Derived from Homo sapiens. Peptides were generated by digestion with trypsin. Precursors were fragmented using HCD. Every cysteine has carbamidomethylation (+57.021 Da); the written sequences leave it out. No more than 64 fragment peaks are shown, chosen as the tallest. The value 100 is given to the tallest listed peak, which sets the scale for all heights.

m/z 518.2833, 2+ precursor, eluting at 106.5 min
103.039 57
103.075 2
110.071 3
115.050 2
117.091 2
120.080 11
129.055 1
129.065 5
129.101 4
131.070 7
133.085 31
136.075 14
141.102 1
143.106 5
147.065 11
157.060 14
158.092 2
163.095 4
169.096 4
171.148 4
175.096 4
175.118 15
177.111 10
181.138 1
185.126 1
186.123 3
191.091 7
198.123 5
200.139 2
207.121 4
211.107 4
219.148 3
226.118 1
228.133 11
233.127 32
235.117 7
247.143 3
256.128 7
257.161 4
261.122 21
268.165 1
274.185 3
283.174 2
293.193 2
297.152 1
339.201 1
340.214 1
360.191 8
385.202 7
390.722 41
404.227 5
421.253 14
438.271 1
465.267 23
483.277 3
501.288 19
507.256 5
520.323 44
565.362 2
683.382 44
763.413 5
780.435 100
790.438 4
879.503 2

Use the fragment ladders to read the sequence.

The 2+ precursor at m/z 518.2833 corresponds to a neutral mass of 1034.552 Da.

y-ion series, C-terminus onward, starting at 19.018 (water plus a proton):
y1 175.118: +156.100 = R
y2 274.185: +99.067 = V
y3 421.253: +147.068 = F
y4 520.323: +99.070 = V
y5 683.382: +163.059 = Y
y6 780.435: +97.053 = P
y7 879.503: +99.068 = V
From the last y ion to the intact peptide (MH+): 156.06 = N with the terminal +42.01

Beginning at a proton (1.007), read the b ions from the N-terminus:
b1 157.060: +156.053 = N with the terminal +42.01
b2 256.128: +99.068 = V

(ac)-NVPYVFVR matches; calculated mass 1034.555 Da.

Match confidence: confident
Identified fragments:
| m/z | ion |
|---|---|
| 175.118 | y1 |
| 274.185 | y2 |
| 421.253 | y3 |
| 520.323 | y4 |
| 683.382 | y5 |
| 780.435 | y6 |
| 390.722 | y6^2 |
| 879.503 | y7 |
| 157.060 | b1 |
| 256.128 | b2 |
| 158.092 | y1-17 |
| 257.161 | y2-17 |
| 404.227 | y3-17 |
| 763.413 | y6-17 |
| 129.065 | a1 |
| 228.133 | a2 |
| 219.148 | VF-28 internal |
| 233.127 | PY-28 internal |
| 247.143 | VF internal |
| 261.122 | PY internal |
| 360.191 | VPY internal |
| 507.256 | PYVF internal |
| 120.080 | immonium F |
| 136.075 | immonium Y |